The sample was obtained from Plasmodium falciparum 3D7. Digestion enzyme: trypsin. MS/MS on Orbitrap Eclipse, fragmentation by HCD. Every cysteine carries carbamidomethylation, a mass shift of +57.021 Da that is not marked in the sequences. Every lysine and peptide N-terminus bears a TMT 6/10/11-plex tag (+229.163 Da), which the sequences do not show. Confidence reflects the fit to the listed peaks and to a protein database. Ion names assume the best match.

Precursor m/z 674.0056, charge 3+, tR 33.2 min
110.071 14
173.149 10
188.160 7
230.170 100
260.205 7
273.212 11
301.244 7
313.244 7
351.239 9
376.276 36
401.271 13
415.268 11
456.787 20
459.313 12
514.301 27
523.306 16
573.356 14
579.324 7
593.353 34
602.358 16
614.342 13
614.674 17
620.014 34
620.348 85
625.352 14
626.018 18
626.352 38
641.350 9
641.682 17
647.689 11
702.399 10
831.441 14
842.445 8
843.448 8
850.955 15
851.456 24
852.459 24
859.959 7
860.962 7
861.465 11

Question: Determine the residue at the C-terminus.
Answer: K = lysine.

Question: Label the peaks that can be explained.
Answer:
m/z 376.276: y1
m/z 523.306: y2
m/z 351.239: b2 2+
m/z 415.268: b3 2+
m/z 459.313: y2-CH4SO
m/z 573.356: y3-CH4SO
m/z 702.399: y4-CH4SO
m/z 831.441: y5-CH4SO
m/z 456.787: b4-H3PO4 2+
m/z 514.301: b5-H3PO4 2+
m/z 641.350: prec-H3PO4 3+
m/z 230.170: intact tag
m/z 641.682: prec-H3PO4 3+ isotope

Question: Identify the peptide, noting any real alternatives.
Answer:
1) KNQT[Phospho]DEENM[Oxidation]K (prob. 0.99)

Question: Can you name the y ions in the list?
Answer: y1 and y2.

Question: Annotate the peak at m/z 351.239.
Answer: That peak, m/z 351.239, is b2 2+: the first 2 residues (KN), charge 2+.